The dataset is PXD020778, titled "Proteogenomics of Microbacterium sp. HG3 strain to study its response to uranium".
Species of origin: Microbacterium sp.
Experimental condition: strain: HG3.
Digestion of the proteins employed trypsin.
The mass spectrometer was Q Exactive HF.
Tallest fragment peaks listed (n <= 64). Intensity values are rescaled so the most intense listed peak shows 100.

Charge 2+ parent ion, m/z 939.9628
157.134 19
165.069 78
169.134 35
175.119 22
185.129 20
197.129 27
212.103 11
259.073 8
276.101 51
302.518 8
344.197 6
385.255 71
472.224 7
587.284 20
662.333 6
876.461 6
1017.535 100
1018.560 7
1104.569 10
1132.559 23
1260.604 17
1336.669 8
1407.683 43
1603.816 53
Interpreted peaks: 175.119 y(1), 385.255 y(3), 1017.535 y(9), 1132.559 y(10), 1260.604 y(11), 1407.683 y(12), 1603.816 y(14), 276.101 b(2), 472.224 b(4), 212.103 b(2)-CH4SO, 259.073 b(2)-NH3, 169.134 int. PV-CO, 197.129 int. PV, 344.197 int. PVF, 587.284 int. PVFQD
Best candidate: M[Oxidation]QPVFQDPYGSLDPLR
How sure: 0.90
Chemical formula: C84H127N21O26S | Monoisotopic mass: 1877.8982 Da | Explained intensity: 75% | Residues whose order the peaks leave open: M1-Q2, P3-V4, P8-D13, P14-L15